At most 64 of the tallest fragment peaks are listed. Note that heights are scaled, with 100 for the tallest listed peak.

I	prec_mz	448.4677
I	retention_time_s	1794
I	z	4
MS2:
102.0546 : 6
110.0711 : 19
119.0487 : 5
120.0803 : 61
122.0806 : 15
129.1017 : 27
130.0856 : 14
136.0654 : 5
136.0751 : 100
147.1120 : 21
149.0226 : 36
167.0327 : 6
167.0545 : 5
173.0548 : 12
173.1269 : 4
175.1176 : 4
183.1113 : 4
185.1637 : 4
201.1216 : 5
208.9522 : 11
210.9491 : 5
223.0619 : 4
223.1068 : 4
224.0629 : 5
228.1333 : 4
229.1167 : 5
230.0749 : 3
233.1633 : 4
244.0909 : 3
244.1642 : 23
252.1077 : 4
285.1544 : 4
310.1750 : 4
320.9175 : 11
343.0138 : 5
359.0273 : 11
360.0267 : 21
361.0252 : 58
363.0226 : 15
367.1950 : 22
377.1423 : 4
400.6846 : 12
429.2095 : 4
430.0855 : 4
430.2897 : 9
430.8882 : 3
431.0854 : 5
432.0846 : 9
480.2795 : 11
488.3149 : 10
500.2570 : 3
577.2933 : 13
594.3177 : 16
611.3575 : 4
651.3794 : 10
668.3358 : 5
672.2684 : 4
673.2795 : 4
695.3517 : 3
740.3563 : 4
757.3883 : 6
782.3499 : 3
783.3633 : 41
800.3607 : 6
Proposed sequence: KAYHAGGDFSYNLGYK
Posterior probability: 99%
Mods: none | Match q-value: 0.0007 | Residues whose order the peaks leave open: K1-H4, A5-G7, F9-S10
What each peak is: y1 = 147.11, y2 = 310.18, y3 = 367.20, y4 = 480.28, y5 = 594.32, y6 = 757.39, b4 = 500.26, b7+++ = 229.12, b8 = 800.36, b8++ = 400.68, y1-H2O = 129.10, y1-NH3 = 130.09, y5-NH3 = 577.29, y6-NH3 = 740.36, b2-NH3 = 183.11, b8-H2O = 782.35, int GD = 173.05, int NL = 228.13, int GGD = 230.07, int NLG = 285.15, int GGDF = 377.14, imm H = 110.07, imm F = 120.08, imm Y = 136.08

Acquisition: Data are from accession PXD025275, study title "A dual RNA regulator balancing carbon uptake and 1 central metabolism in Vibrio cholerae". Material from Vibrio cholerae O1 biovar El Tor str. N16961 was analysed. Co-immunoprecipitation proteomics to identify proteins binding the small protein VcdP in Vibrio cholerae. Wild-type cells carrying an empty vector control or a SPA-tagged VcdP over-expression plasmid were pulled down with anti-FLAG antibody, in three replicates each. The sample: material: cell lysate immunoprecipitate; genotype: wild type with empty vector control; treatment: anti-FLAG pull-down; medium: LB; time: mid-log phase. The protein sample was treated with trypsin for digestion. Instrument: Q Exactive Plus (fragmentation by HCD).